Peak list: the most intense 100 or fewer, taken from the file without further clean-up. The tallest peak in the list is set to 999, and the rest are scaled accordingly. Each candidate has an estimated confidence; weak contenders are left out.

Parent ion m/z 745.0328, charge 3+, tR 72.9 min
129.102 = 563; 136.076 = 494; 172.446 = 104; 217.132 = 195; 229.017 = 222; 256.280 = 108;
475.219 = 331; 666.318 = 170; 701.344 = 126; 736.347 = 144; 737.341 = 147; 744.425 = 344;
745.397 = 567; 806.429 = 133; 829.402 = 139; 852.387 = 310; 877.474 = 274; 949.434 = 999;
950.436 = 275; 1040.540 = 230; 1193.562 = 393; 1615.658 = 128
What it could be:
- KAVTVYTNYPFPGETFNRE (0.90)
Formula: C103H149N25O31
Calculated monoisotopic mass: 2232.0851 Da
Error: -3.8 ppm
Intensity explained: 54%
Observed mass: 2232.077 Da
Stretches of unproven order: K1-N8, P10-F11, G13-E14, T15-E19
Annotation: y(5) at 666.318; y(7) at 852.387; y(8) at 949.434; y(8)²⁺ at 475.219; y(10) at 1193.562; b(8) at 877.474; b(9) at 1040.540; imm Y at 136.076; y(8)+i at 950.436

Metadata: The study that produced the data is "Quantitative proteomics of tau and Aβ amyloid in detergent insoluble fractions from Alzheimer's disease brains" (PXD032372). Taxon: Homo sapiens. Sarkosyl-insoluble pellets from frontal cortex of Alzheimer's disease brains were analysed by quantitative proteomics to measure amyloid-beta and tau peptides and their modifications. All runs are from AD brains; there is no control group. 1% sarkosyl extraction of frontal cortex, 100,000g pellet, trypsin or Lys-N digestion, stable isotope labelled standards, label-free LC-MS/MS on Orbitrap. Sample details: material: frontal cortex; clinical group: Alzheimer's disease. Proteolytic enzyme: Lys-N. Precursors were fragmented using HCD; instrument: Orbitrap Eclipse.